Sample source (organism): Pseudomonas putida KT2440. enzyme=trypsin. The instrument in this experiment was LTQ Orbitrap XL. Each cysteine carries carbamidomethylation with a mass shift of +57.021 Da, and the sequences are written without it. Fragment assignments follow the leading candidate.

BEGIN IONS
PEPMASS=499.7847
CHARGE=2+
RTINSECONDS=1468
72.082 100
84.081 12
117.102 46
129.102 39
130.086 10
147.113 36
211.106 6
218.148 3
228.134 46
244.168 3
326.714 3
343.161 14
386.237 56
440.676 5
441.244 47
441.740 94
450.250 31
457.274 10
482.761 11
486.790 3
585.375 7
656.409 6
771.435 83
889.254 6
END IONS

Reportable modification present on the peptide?
No.

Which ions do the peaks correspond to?
imm. V 72.082 | imm. K-NH3 84.081 | y1-H2O 129.102 | y1-NH3 130.086 | y1 147.113 | b2-NH3 211.106 | y2 218.148 | b2 228.134 | b3 343.161 | y4 386.237 | y9-H2O++ 441.244 | y9-NH3++ 441.740 | y9++ 450.250 | y5 457.274 | y6 585.375 | y7 656.409 | y8 771.435

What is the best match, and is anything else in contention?
1. VQDAKAPAAK (0.99)